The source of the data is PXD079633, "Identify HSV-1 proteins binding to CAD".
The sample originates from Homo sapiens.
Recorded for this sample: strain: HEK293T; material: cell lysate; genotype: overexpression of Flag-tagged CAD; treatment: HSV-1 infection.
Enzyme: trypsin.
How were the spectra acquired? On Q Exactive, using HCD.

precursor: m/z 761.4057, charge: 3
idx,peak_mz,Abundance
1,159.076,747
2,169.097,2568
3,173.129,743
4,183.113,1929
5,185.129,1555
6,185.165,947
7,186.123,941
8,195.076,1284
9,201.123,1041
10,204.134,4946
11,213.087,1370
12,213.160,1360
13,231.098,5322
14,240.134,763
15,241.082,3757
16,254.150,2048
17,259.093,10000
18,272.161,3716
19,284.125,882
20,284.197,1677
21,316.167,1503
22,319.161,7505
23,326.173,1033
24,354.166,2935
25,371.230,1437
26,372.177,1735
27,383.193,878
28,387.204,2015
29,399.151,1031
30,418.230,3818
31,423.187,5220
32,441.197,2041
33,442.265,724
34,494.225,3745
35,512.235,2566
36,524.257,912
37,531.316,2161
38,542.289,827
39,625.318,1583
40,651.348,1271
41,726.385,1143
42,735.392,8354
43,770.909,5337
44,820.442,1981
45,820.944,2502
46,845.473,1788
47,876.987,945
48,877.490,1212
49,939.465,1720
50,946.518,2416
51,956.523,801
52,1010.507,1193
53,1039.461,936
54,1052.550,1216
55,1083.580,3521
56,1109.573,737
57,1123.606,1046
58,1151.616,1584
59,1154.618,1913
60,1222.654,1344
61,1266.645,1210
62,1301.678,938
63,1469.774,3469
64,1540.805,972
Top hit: EELSALVAPAFAHTSQVLVDK[Carbamidomethyl]
Estimated confidence: moderate
Precursor neutral mass: 2281.195 Da
Annotation: 204.134 -> y_1, 319.161 -> y_2, 418.230 -> y_3, 531.316 -> y_4, 845.473 -> y_7, 946.518 -> y_8, 1083.580 -> y_9, 542.289 -> y_9++, 1154.618 -> y_10, 1301.678 -> y_11, 651.348 -> y_11++, 1469.774 -> y_13, 735.392 -> y_13++, 1540.805 -> y_14, 770.909 -> y_14++, 820.442 -> y_15++, 876.987 -> y_16++, 259.093 -> b_2, 372.177 -> b_3, 186.123 -> y_1-H2O, 726.385 -> y_13-H2O++, 241.082 -> b_2-H2O, 354.166 -> b_3-H2O, 441.197 -> b_4-H2O, 512.235 -> b_5-H2O, 625.318 -> b_6-H2O, 231.098 -> a_2, 159.076 -> int. SA, 169.097 -> int. AP, 173.129 -> int. LS-CO, 183.113 -> int. LS-H2O, 185.129 -> int. AL, 185.165 -> int. LV-CO, 201.123 -> int. LS, 213.160 -> int. LV, 240.134 -> int. APA, 254.150 -> int. LSA-H2O, 272.161 -> int. LSA, 284.197 -> int. ALV, 316.167 -> int. PAF, 371.230 -> int. SALV, 387.204 -> int. APAF, 820.944 -> y_15++ M+1, 877.490 -> y_16++ M+1